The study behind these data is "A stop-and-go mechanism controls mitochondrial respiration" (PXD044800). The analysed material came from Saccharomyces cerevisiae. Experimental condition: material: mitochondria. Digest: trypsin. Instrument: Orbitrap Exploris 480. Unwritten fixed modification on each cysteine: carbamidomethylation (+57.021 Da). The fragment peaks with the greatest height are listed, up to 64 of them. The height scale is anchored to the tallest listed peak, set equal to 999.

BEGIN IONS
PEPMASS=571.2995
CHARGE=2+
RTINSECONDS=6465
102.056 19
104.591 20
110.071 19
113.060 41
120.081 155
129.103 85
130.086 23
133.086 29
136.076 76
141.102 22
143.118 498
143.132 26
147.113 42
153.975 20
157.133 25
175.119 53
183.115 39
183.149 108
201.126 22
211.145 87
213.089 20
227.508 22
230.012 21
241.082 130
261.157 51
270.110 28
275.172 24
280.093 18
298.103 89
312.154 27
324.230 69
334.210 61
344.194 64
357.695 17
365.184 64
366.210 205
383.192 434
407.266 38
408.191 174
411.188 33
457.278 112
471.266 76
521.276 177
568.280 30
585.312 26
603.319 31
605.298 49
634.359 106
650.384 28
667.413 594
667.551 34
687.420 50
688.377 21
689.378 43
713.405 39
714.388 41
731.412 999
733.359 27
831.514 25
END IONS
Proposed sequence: [Glu->pyro-Glu]-EEGIPLLM[Oxidation]NK
Certainty: leaning
Close rivals: none
Neutral mass: 1140.584 Da
Ions assigned:
ion	m/z
y6	731.41
y6-CH4SO	667.41
a4	383.19
y6++	366.21
y4	521.28
y3	408.19
b2	241.08
y4-CH4SO	457.28
y5	634.36
b3	298.10
y1-H2O	129.10
int(PLLM[Oxidation])	471.27
int(IPL)	324.23
y3-CH4SO	344.19
y6-CH4SO++	334.21
y2	261.16
y1	147.11
y6-NH3	714.39
b4	411.19
b6-H2O	603.32
a3	270.11
y1-NH3	130.09
a2	213.09
Imm-E	102.06
b3-H2O	280.09
y6-NH3++	357.70